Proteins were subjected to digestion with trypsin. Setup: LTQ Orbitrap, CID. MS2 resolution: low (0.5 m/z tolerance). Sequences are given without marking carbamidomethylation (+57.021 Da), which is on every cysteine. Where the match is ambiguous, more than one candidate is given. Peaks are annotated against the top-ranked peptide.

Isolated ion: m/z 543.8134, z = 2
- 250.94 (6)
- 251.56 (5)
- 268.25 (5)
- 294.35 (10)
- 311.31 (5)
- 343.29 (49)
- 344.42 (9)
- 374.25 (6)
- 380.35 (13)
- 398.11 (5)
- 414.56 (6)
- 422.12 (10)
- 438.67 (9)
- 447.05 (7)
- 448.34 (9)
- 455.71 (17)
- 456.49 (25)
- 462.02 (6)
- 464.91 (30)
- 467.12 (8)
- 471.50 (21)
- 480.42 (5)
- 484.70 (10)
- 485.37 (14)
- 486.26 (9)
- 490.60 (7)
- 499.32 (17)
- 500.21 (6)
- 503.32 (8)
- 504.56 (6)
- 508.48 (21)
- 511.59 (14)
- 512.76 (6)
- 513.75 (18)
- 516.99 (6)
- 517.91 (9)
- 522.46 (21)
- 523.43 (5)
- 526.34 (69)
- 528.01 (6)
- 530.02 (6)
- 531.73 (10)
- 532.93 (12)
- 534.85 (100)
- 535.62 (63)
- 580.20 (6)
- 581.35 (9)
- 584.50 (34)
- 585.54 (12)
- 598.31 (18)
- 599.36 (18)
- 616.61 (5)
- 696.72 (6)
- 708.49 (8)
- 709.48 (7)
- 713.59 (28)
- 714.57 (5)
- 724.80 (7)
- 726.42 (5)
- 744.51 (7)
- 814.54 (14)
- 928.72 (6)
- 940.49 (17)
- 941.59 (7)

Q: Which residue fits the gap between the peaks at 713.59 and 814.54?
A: Between the peaks lies a gap of 100.95, matching threonine (T), for which the residue mass is 101.05.

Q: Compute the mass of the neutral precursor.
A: Applying (m/z − 1.00728) × 2 yields 1085.612 Da.

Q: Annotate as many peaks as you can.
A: {"343.29": "y3", "471.50": "y4", "584.50": "y5", "713.59": "y6", "814.54": "y7", "928.72": "y8", "464.91": "y8^2", "508.48": "y9^2", "374.25": "b4", "503.32": "b5", "744.51": "b7", "940.49": "b9", "598.31": "b6-H2O", "726.42": "b7-H2O", "534.85": "prec-H2O^2", "585.54": "y5 isotope", "714.57": "y6 isotope", "941.59": "b9 isotope"}

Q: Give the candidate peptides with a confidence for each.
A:
  ASNTELKPVK (0.99)

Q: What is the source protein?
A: Homogentisate 1,2-dioxygenase (hmgA, A0A8I2GLW9, Rhizobium leguminosarum), residues 395 to 404.

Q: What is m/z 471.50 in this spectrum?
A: m/z 471.50 is assigned as y4, that is, the last 4 residues (KPVK), charge 1+.

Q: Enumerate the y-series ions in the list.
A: y3, y4, y5, y6, y7, y8 and y9.

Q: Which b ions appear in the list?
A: b4, b5, b7 and b9.